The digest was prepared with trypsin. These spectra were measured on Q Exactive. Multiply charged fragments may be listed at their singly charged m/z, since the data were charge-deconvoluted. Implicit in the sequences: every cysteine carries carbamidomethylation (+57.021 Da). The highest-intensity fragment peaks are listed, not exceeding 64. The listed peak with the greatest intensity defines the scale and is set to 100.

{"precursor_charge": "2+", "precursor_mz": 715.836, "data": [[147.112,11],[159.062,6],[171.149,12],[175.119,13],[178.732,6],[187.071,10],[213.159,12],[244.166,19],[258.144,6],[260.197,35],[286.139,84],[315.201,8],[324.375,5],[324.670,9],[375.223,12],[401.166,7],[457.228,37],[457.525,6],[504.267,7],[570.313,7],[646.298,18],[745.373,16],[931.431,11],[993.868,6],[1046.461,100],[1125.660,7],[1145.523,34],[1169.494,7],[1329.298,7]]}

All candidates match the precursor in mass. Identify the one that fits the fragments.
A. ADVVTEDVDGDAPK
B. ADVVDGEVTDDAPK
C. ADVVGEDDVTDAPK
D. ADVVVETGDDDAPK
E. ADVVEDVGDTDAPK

Select B (ADVVDGEVTDDAPK).

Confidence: 0.99
Explained peaks: {"y10+": 1046.46, "b3+": 286.14, "y11+": 1145.52, "y2+": 244.17, "y6+": 646.30, "y7+": 745.37, "y1+": 147.11, "y9+": 931.43, "b2+": 187.07, "y3+": 315.20, "int. VDGE": 401.17, "b12-H2O+": 1169.49, "a3+": 258.14}